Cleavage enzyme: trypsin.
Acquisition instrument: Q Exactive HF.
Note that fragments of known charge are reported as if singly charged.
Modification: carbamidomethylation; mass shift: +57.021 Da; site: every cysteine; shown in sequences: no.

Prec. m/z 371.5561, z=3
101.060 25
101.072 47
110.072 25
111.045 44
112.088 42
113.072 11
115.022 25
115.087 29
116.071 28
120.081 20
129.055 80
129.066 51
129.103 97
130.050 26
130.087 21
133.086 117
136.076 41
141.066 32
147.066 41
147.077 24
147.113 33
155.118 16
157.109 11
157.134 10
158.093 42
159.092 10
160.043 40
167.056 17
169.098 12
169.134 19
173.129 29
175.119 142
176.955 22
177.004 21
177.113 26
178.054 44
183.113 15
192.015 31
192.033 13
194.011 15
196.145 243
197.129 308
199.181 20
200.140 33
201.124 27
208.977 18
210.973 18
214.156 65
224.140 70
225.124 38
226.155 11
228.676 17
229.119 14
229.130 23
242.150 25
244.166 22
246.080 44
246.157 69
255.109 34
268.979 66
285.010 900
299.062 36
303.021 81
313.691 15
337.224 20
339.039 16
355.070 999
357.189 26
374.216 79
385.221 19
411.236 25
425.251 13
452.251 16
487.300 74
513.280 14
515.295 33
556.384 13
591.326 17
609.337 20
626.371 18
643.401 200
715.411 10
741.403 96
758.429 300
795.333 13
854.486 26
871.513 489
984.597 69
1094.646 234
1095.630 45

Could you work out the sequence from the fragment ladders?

The precursor ion (m/z 371.5561, charge 3+) has a neutral mass of 1111.646 Da.

y ladder, read from the C-terminal end, beginning with water plus a proton (19.018):
y1 175.119: +156.101 = R
y2 246.157: +71.038 = A
y3 374.216: +128.059 = Q
y4 487.300: +113.084 = L/I
y5 643.401: +156.101 = R
y6 758.429: +115.028 = D
y7 871.513: +113.084 = L/I
y8 984.597: +113.084 = L/I
MH+ minus the last y ion: 128.06 = Q

QLLDRLQAR is the matched peptide, and its calculated mass is 1111.646 Da. The mass differences alone cannot distinguish L from I.

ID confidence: secure, 99%
Explained peaks:
* 101.072 = a(1)
* 112.088 = imm R-NH3
* 157.109 = y(1)-H2O
* 158.093 = y(1)-NH3
* 175.119 = y(1)
* 214.156 = a(2)
* 224.140 = b(2)-H2O
* 225.124 = b(2)-NH3
* 229.130 = y(2)-NH3
* 242.150 = b(2)
* 246.157 = y(2)
* 313.691 = y(5)-NH3++
* 337.224 = b(3)-H2O
* 357.189 = y(3)-NH3
* 374.216 = y(3)
* 385.221 = internal LDR
* 425.251 = b(7)-H2O++
* 452.251 = b(4)-H2O
* 487.300 = y(4)
* 513.280 = internal DRLQ
* 609.337 = b(5)-NH3
* 643.401 = y(5)
* 741.403 = y(6)-NH3
* 758.429 = y(6)
* 854.486 = y(7)-NH3
* 871.513 = y(7)
* 984.597 = y(8)